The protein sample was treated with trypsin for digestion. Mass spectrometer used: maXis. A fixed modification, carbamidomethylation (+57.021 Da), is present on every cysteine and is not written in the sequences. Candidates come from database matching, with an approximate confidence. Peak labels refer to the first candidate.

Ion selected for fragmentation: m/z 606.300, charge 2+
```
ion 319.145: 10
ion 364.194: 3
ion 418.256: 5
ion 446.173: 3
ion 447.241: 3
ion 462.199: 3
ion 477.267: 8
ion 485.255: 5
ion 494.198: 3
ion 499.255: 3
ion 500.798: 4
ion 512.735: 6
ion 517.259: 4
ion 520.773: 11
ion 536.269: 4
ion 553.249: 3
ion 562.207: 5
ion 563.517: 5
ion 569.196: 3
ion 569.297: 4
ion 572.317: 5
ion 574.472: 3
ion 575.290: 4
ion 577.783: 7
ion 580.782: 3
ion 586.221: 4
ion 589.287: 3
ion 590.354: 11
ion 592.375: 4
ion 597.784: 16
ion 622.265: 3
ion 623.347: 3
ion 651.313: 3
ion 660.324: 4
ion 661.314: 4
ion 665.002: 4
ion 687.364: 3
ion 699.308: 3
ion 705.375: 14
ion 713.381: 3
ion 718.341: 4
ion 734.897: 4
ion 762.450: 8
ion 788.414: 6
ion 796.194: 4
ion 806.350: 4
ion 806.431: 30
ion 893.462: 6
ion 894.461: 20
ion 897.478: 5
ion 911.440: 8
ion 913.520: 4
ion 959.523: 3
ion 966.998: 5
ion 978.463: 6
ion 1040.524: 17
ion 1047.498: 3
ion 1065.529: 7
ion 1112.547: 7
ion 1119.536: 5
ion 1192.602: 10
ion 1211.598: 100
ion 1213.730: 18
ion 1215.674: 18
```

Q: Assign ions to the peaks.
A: 477.267 -> y4, 590.354 -> y5 +I, 705.375 -> y6 +D, 806.431 -> y7 +T, 893.462 -> y8 +S, 447.241 -> y8^2, 1040.524 -> y9 +F, 520.773 -> y9^2, 577.783 -> y10^2 +N, 319.145 -> b3 +GNF, 978.463 -> b9, 687.364 -> y6-H2O, 788.414 -> y7-H2O, 1047.498 -> b10-H2O, 597.784 -> precursor-NH3^2, 1211.598 -> precursor

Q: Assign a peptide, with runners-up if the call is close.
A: GNFSTDIKDSK
Chance of being right: 0.99

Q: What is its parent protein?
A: Plastin-2 (LCP1, P13796), residues 287 to 297.

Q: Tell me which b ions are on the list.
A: b3 and b9.

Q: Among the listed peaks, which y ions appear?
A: y4, y5, y6, y7, y8, y9 and y10.

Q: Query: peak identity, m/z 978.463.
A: The annotation at m/z 978.463 is b9, which stands for the first 9 residues (GNFSTDIKD), charge 1+.